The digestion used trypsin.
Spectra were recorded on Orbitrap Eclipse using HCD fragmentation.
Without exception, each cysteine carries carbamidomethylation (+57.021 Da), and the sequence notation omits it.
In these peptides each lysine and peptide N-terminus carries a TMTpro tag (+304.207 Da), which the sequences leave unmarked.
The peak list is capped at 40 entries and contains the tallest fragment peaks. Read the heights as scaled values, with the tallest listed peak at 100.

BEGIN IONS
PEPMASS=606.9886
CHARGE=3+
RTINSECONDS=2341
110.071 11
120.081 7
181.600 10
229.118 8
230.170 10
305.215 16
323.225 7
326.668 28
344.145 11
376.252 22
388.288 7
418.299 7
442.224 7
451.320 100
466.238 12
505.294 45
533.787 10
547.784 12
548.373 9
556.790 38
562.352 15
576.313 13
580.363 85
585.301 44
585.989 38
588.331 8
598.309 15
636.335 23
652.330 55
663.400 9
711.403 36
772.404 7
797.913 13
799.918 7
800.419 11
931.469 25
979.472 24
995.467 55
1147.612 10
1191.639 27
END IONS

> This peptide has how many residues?
10 amino acid residues.

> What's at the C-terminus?
Lysine, K.

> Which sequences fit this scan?
AEM(+15.99)LDDLMEK
Reliability: 99%

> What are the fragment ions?
* 229.118 = int. LD
* 305.215 = cleaved tag
* 344.145 = int. LDD
* 376.252 = b1
* 451.320 = y1
* 505.294 = b2
* 562.352 = y2-H2O
* 580.363 = y2
* 588.331 = b3-CH4SO
* 652.330 = b3
* 711.403 = y3
* 931.469 = b6-CH4SO
* 995.467 = b6

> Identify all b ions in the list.
b1, b2, b3 and b6.

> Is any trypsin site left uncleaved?
Zero.

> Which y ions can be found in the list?
y1, y2 and y3.